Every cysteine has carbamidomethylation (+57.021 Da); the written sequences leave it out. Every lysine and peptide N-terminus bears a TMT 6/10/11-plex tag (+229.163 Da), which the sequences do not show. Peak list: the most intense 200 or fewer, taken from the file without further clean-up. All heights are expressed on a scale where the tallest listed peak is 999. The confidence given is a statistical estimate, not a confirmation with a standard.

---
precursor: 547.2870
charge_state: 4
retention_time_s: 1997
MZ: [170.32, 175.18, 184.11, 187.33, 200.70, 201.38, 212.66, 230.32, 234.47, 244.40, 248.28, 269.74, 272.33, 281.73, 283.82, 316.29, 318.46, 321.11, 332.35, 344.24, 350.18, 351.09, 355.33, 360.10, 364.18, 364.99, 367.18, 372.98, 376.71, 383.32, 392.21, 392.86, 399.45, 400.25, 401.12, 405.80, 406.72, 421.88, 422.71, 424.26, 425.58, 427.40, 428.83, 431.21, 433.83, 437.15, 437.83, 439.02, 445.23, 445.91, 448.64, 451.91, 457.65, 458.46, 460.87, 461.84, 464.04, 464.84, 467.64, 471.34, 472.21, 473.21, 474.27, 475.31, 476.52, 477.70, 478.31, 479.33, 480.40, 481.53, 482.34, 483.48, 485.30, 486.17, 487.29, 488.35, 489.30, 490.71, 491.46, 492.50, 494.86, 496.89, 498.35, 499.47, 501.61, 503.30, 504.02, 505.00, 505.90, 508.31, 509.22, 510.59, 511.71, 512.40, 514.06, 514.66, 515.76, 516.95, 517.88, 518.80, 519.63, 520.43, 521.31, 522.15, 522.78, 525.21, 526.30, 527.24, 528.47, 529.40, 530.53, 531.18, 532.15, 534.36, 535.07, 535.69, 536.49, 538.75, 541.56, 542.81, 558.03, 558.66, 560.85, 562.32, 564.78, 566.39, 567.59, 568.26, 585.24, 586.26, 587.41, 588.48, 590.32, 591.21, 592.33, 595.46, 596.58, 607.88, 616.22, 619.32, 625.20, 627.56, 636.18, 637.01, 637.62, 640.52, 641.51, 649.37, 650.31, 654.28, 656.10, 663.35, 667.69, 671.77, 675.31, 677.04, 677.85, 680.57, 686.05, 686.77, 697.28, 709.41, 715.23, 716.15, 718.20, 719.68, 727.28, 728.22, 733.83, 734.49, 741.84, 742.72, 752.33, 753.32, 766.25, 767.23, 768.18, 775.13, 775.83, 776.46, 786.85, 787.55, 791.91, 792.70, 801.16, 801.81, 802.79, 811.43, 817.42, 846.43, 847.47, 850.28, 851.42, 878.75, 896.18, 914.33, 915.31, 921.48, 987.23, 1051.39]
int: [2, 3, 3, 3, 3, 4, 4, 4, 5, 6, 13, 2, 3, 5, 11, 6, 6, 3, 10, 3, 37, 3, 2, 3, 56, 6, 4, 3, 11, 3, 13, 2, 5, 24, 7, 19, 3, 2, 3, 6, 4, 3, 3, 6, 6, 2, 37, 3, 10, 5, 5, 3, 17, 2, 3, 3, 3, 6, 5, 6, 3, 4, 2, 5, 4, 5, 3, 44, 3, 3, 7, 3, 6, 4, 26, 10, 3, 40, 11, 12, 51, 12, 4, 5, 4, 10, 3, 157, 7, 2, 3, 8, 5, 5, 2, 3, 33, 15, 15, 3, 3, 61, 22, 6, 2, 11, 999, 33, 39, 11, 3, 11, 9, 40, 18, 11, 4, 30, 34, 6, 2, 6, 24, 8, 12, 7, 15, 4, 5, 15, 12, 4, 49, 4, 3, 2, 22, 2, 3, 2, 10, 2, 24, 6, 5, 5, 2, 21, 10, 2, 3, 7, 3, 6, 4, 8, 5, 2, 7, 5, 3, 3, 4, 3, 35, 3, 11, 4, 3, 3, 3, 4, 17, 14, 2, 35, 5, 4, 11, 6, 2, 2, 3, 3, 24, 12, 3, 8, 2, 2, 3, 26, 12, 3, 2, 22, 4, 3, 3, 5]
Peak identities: 400.25 -> y3 | 401.12 -> y3 iso1 | 487.29 -> y4 | 488.35 -> y4 iso1 | 649.37 -> y11 2+ | 718.20 -> y12 2+ | 801.16 -> b13 2+
Proposed peptide: HGAAADHERPVTEVSPQR [0.99]
Mods: only the fixed ones
Molecular formula: C89[13C]4H149N30[15N]O30
Theoretical neutral mass: 2185.1191 Da
Share of listed intensity explained: 5%
Backbone bonds with an ion: 5 of 17
Source protein: B30.2/SPRY domain-containing protein (PAPYR_9526, A0ABQ8U853)
Residues: 138-155

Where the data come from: The sample originates from Paratrimastix pyriformis. Sample conditions: material: cells; tmt channels: differential centrifugation subcellular fractions (LOPIT). Protease for the digest: trypsin. MS/MS on Orbitrap Fusion, fragmentation by CID. Low-resolution MS/MS; allow 0.5 m/z on fragment masses.